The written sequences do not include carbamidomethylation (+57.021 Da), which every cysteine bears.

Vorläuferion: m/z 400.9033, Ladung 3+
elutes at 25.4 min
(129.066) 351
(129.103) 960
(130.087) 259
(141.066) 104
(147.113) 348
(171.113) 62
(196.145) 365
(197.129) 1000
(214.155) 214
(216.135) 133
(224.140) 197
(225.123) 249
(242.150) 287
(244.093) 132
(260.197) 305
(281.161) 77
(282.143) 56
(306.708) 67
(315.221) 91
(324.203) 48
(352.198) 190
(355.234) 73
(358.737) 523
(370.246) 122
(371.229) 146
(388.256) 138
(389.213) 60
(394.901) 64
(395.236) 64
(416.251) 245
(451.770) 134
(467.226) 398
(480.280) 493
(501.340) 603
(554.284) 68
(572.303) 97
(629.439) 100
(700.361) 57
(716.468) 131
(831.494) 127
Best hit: QLGADSKLQLK
Posterior probability: 0.99
Theoretical neutral mass: 1199.6874 Da
Precursor mass error: +0.6 ppm
Share of listed intensity explained: 81%
Precursor neutral mass: 1199.688 Da
Order not fixed by the main ion series: Q1-L2
Peak identities:
129.10  y1-H2O
501.34  y4
358.74  y6++
480.28  y9++
467.23  b5-H2O
129.07  GA internal
147.11  y1
260.20  y2
242.15  b2
130.09  y1-NH3
225.12  b2-NH3
416.25  y7++
214.16  a2
224.14  b2-H2O
352.20  b4-H2O
371.23  y3-NH3
388.26  y3
451.77  y8++
216.14  SK internal
244.09  GAD internal
716.47  y6
831.49  y7
370.25  y3-H2O
629.44  y5
315.22  y5++
281.16  b3-H2O
355.23  LQL internal
306.71  y5-NH3++
395.24  precursor-H2O+++ M+1
394.90  precursor-H2O+++
171.11  LG internal
700.36  b7
282.14  b3-NH3

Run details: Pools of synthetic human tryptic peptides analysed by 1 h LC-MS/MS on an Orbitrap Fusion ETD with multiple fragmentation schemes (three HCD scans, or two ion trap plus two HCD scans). Sample details: run type: standard. Tandem mass spectra were obtained by HCD. The sample consists of synthetic peptides.